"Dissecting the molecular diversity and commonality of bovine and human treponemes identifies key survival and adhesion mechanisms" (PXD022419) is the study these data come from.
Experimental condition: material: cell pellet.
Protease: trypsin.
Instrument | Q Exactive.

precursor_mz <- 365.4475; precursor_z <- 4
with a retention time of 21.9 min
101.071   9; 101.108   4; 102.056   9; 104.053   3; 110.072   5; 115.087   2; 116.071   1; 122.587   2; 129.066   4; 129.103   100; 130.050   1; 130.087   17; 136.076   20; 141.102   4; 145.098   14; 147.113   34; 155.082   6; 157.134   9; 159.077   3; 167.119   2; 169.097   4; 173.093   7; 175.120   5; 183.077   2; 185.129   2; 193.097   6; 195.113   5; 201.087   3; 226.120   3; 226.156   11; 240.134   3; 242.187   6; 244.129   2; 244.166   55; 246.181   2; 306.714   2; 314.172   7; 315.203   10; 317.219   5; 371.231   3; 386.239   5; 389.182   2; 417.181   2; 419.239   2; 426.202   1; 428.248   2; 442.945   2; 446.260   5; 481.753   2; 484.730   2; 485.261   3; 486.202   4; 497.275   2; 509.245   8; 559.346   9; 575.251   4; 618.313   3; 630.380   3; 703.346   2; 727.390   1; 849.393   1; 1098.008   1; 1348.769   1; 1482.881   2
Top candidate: LKEMKDAEQAAPK (high)
PTMs: none | Elemental formula: C62H107N17O21S | Theoretical neutral mass: 1457.7548 Da | Backbone bonds with an ion: 6 of 12 | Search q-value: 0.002 | Measured neutral mass: 1457.761 Da
Peaks accounted for:
- 101.071: immonium Q
- 101.108: immonium K
- 102.056: immonium E
- 104.053: immonium M
- 122.587: y2^2
- 129.103: y1-H2O
- 130.087: y1-NH3
- 147.113: y1
- 226.156: y2-H2O
- 240.134: AAP internal
- 242.187: b2
- 244.166: y2
- 315.203: y3
- 371.231: b3
- 386.239: y4
- 497.275: y5-NH3
Further peaks fit a co-eluting peptide: TAIEAVK (2+), giving b2 173.093, y2 246.181, y3 317.219, y4 446.260, y5 559.346, y6 630.380